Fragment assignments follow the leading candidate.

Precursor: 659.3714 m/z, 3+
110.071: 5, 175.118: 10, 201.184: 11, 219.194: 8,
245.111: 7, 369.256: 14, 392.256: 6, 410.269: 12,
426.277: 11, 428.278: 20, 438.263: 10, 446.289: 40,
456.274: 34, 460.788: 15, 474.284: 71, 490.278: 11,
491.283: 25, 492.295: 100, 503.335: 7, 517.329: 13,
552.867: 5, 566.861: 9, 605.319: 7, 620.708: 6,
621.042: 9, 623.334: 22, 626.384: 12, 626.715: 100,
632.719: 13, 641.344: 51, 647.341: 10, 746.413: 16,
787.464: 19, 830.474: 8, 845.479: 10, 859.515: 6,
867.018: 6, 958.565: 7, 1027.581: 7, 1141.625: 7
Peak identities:
y1 +R: 175.12
y6: 647.34
y7 +V: 746.41
y8 +V: 845.48
y9 +L: 958.57
b1++ +[iTRAQ8plex]-K[iTRAQ8plex]: 369.26
b2++ +N: 426.28
y10-H3PO4: 1027.58
y11-H3PO4: 1141.63
b3-H3PO4++: 460.79
b4-H3PO4++: 517.33
b5-H3PO4++: 566.86
p-H3PO4+++: 626.72
Likeliest peptide: [iTRAQ8plex]-K[iTRAQ8plex]NS[Phospho]LVVSGNLTR - 99%
Modifications: an iTRAQ 8-plex tag on the N-terminus, an iTRAQ 8-plex tag on K1 and phosphorylation on S3
Elemental formula: C68[13C]14H147N24[15N]2O27P
Calculated mass: 1975.1077 Da
Intensity explained: 30%
Bond coverage: 7 of 11
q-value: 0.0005
Order not shown by the fragments: S7-T11

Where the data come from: The sample was obtained from Phaeodactylum tricornutum. Experimental condition: material: cells. Enzymatic digestion was performed using trypsin. Tandem mass spectra were obtained on LTQ Orbitrap Velos.